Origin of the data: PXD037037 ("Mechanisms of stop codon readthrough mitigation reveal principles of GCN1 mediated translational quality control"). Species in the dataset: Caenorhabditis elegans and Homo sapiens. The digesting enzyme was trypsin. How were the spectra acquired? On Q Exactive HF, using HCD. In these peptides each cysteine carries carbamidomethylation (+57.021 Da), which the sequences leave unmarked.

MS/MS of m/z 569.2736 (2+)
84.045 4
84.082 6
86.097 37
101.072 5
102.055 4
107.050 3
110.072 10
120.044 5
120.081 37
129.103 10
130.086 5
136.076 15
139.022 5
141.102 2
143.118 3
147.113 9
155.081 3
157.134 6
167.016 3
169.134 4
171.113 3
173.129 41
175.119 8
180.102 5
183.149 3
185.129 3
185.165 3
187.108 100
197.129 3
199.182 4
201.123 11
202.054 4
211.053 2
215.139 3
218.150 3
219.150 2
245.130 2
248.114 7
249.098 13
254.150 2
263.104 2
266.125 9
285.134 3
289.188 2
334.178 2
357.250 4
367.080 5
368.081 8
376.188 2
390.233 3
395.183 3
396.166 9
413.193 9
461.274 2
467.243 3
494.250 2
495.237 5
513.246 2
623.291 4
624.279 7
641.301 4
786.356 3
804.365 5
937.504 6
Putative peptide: QHFVEYFPA
Probability: 0.99
Also possible: n/a
Precursor error: +3.1 ppm
Bonds covered: 5 of 8
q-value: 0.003
Protein: ATP synthase subunit d, mitochondrial (atp-5, Q17763)
Measured neutral mass: 1136.533 Da
Termini: one end was not made by the enzyme
Residues the ladder does not order: Q1-H2, V4-E5, P8-A9
Assigned peaks:
84.045 4 imm(E-H2O)
84.082 6 ?
86.097 37 ?
101.072 5 a1
102.055 4 imm(E)
107.050 3 ?
110.072 10 imm(H)
120.044 5 ?
120.081 37 imm(F)
129.103 10 ?
130.086 5 ?
136.076 15 imm(Y)
139.022 5 ?
141.102 2 ?
143.118 3 ?
147.113 9 ?
155.081 3 ?
157.134 6 ?
167.016 3 ?
169.134 4 ?
171.113 3 ?
173.129 41 ?
175.119 8 ?
180.102 5 ?
183.149 3 ?
185.129 3 ?
185.165 3 ?
187.108 100 y2
197.129 3 ?
199.182 4 ?
201.123 11 ?
202.054 4 ?
211.053 2 ?
215.139 3 ?
218.150 3 ?
219.150 2 ?
245.130 2 internal-FP
248.114 7 b2-H2O
249.098 13 b2-NH3
254.150 2 ?
263.104 2 ?
266.125 9 b2
285.134 3 internal-HF
289.188 2 ?
334.178 2 y3
357.250 4 ?
367.080 5 ?
368.081 8 ?
376.188 2 internal-FVE
390.233 3 ?
395.183 3 b3-H2O
396.166 9 b3-NH3
413.193 9 b3
461.274 2 ?
467.243 3 ?
494.250 2 b4-H2O
495.237 5 b4-NH3
513.246 2 internal-HFVE
623.291 4 b5-H2O
624.279 7 b5-NH3
641.301 4 b5
786.356 3 b6-H2O
804.365 5 b6
937.504 6 ?